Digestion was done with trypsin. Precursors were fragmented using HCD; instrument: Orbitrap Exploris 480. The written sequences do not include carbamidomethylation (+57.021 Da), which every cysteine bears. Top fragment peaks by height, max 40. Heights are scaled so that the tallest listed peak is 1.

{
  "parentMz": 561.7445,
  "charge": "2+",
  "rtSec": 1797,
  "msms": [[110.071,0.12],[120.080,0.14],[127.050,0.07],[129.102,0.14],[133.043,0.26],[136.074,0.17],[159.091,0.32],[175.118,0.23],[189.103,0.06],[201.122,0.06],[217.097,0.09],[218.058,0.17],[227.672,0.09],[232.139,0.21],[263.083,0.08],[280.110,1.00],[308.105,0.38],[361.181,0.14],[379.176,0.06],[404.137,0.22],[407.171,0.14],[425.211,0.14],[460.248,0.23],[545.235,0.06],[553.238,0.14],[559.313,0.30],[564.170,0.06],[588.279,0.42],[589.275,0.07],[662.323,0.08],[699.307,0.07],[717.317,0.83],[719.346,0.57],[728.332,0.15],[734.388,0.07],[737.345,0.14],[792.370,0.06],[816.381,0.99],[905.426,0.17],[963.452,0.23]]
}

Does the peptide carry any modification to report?
No reportable modification.

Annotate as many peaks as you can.
y1 = 175.118, y2 = 232.139, y3 = 361.181, y4 = 460.248, y5 = 559.313, y6 = 719.346, y7 = 905.426, b2 = 218.058, b3 = 404.137, b4 = 564.170, a1 = 133.043, W immonium = 159.091

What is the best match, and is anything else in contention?
CGWCVVEGR
Match confidence: firm, 99%

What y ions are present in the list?
y1, y2, y3, y4, y5, y6 and y7.

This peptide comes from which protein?
Plexin-B2 (PLXNB2, O15031), residues 486 to 494.

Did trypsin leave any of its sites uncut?
Zero missed sites.

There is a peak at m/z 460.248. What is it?
The identity of the m/z 460.248 peak is y4: the last 4 residues (VEGR), charge 1+.